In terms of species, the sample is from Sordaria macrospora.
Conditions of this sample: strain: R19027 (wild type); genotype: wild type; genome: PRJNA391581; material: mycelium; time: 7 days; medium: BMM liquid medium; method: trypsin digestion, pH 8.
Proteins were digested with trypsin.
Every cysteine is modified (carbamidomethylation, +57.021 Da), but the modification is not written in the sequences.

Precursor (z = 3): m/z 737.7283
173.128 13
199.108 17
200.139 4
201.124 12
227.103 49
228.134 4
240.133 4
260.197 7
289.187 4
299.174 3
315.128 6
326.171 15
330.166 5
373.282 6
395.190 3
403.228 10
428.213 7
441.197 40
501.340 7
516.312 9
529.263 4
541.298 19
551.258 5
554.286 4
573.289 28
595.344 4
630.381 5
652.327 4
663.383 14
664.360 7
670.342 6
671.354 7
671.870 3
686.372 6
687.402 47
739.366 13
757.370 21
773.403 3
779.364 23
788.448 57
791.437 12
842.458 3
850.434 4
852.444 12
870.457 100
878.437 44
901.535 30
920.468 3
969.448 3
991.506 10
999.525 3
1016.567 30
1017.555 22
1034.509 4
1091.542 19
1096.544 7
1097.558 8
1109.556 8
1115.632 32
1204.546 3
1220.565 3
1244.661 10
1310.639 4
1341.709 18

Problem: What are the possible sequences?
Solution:
- SLEKDPSIPEVDLTGEQLLK	99%

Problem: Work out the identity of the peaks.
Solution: {"y2": 260.197, "y3": 373.282, "y4": 501.340, "y5": 630.381, "y6": 687.402, "y7": 788.448, "y8": 901.535, "y9": 1016.567, "y10": 1115.632, "y11": 1244.661, "b2": 201.124, "b3": 330.166, "b5": 573.289, "b6": 670.342, "b7": 757.370, "b8": 870.457, "b10": 1096.544, "b12": 1310.639, "y9-NH3": 999.525, "b6-H2O": 652.327, "b7-H2O": 739.366, "b8-H2O": 852.444, "a2": 173.128, "a8": 842.458, "int. PE-CO": 199.108, "int. PE": 227.103, "int. GEQ": 315.128, "int. PEV": 326.171, "int. KDPS": 428.213, "int. PEVD": 441.197, "int. PEVDL": 554.286}
Probable second peptide in the scan: LGEHNIDVLEGNEQFINAAK (3+), giving y3 289.187, y4 403.228, y5 516.312, b5 551.258, y6 663.383, b7 779.364, y7 791.437, b8 878.437, y10 1091.542